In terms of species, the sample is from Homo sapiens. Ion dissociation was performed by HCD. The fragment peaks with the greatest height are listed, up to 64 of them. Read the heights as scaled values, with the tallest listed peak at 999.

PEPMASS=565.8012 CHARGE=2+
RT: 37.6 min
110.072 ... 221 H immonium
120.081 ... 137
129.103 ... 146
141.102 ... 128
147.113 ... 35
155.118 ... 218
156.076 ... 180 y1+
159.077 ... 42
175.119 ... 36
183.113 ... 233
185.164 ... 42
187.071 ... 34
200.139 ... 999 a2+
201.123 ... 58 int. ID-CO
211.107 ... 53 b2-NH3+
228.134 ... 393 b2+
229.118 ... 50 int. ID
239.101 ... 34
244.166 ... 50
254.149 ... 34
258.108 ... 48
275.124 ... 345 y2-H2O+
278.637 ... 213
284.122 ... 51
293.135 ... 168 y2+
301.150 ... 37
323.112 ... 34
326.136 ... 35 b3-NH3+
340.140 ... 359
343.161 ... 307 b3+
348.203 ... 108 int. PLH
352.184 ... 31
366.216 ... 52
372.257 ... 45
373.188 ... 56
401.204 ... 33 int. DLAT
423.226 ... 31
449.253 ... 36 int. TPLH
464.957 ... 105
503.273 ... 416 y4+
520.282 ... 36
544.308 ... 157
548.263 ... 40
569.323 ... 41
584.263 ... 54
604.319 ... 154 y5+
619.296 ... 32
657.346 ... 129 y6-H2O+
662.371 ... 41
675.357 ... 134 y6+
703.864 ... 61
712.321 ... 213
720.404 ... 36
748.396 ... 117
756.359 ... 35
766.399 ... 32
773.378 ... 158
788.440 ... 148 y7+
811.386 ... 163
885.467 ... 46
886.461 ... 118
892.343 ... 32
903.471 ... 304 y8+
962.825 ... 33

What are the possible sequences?
- NIDLATPLHH (almost certain)

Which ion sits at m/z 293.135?
m/z: 293.135 | Ion: y2+ | Description: the last 2 residues (HH), charge 1+

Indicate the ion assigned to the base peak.
Ion a2+ is the peak at m/z 200.139: the first 2 residues (NI), charge 1+, minus CO.

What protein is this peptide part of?
Sec1 family domain-containing protein 1 (SCFD1, Q8WVM8), residues 264 to 273.

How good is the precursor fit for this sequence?
The m/z should be 565.8013 in theory, so the error is -0.1 ppm.